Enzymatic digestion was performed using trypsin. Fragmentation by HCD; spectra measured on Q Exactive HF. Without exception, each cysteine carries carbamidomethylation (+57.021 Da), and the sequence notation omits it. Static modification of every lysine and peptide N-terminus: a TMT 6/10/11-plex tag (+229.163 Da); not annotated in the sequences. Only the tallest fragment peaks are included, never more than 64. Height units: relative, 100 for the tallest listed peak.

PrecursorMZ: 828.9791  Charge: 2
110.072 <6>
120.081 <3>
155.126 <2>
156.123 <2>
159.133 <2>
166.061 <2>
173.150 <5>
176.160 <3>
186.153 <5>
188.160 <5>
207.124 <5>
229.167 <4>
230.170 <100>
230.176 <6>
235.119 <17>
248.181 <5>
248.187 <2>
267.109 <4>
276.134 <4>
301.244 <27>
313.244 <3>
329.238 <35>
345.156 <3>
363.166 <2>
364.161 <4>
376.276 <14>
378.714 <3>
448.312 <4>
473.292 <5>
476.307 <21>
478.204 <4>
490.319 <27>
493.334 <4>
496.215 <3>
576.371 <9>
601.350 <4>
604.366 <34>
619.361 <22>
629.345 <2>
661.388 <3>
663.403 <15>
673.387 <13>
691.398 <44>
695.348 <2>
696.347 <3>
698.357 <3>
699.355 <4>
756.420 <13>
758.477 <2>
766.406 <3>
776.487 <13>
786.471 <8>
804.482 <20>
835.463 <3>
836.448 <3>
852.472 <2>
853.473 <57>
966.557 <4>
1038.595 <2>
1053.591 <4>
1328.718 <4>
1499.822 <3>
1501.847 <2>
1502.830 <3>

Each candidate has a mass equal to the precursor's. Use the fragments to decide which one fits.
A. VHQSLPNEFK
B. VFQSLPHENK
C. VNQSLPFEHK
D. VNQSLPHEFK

Choice B, VFQSLPHENK.

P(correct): 99%
Peaks accounted for: 376.276 is y1 | 490.319 is y2 | 619.361 is y3 | 756.420 is y4 | 853.473 is y5 | 966.557 is y6 | 1053.591 is y7 | 1328.718 is y9 | 329.238 is b1 | 476.307 is b2 | 604.366 is b3 | 691.398 is b4 | 804.482 is b5 | 1038.595 is b7 | 473.292 is y2-NH3 | 601.350 is y3-H2O | 835.463 is y5-H2O | 836.448 is y5-NH3 | 673.387 is b4-H2O | 786.471 is b5-H2O | 301.244 is a1 | 448.312 is a2 | 576.371 is a3 | 663.403 is a4 | 776.487 is a5 | 207.124 is internal-PH-CO | 235.119 is internal-PH | 267.109 is internal-HE | 276.134 is internal-FQ | 345.156 is internal-FQS-H2O | 363.166 is internal-FQS | 364.161 is internal-PHE | 478.204 is internal-PHEN | 110.072 is Imm-H | 120.081 is Imm-F | 230.170 is tag ion